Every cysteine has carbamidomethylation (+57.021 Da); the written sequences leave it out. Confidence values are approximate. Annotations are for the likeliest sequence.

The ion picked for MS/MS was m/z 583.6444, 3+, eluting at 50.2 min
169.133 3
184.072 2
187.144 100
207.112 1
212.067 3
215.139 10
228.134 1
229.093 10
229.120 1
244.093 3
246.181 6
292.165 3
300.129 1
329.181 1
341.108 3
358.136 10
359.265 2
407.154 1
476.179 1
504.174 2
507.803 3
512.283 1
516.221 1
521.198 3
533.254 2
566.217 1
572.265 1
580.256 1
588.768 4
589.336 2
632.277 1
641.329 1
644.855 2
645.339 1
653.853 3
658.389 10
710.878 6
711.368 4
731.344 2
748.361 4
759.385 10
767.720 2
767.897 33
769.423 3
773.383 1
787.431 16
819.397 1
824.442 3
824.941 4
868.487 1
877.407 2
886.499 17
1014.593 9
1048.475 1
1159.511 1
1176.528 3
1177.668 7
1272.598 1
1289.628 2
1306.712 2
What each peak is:
  246.181 y2
  359.265 y3
  658.389 y6
  787.431 y7
  886.499 y8
  1014.593 y9
  507.803 y9^2
  1177.668 y10
  589.336 y10^2
  1306.712 y11
  653.853 y11^2
  710.878 y12^2
  767.897 y13^2
  824.442 y14^2
  215.139 b2
  329.181 b3
  572.265 b5
  769.423 y7-18
  868.487 y8-18
  644.855 y11-18^2
  645.339 y11-17^2
  759.385 y13-17^2
  187.144 a2
  228.134 int(IN)
  229.093 int(NN)
  229.120 int(VE)
  244.093 int(NE)
  292.165 int(YK)
  300.129 int(GNQ)
  358.136 int(NNE)
  407.154 int(NEY)
  521.198 int(NNEY)
  824.941 y14^2 iso1
Interpretation: TINNEYKVEGNQLVK (very strong)
Molecular formula: C76H125N21O26
Theoretical neutral mass: 1747.9105 Da
Mass error: +0.5 ppm
Explained intensity: 85%
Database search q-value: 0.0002
Protein: SAHS8 (RvY_02430-1, A0A1D1UJQ1)
Species: Ramazzottius varieornatus
Residues the ladder does not order: G10-Q12, V14-K15

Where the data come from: Species in the dataset: Ramazzottius varieornatus and Hypsibius exemplaris. Experimental condition: material: storage cells; treatment: starved 48 h. enzyme=trypsin. How were the spectra acquired? On Orbitrap Exploris 480, using HCD.